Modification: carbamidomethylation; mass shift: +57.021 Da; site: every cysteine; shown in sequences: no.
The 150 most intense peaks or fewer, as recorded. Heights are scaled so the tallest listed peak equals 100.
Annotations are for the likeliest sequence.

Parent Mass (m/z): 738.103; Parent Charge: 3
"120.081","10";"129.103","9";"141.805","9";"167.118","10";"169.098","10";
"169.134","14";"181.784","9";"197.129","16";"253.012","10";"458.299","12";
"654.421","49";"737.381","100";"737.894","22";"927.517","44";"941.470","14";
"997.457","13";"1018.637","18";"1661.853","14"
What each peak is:
654.42	y6
927.52	b8
1018.64	y10
197.13	int PV
169.13	int PV-28
458.30	y4
169.10	int AP
129.10	y1-18
Candidates, best first:
- KLDELSIQPVAPAPVPVPTIK (tentative, 60%)
Measured neutral mass: 2211.287 Da

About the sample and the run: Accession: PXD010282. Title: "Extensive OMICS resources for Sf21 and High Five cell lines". Organisms in this study: Spodoptera frugiperda and Trichoplusia ni. Sample details: strain: High Five; material: cells; extract: tryptic peptides, high pH reversed-phase prefractionated; method: MaxQuant Andromeda peak list, HCD FTMS. The digestion used trypsin. Processing: isotope clusters collapsed and converted to charge 1; other peaks left as measured.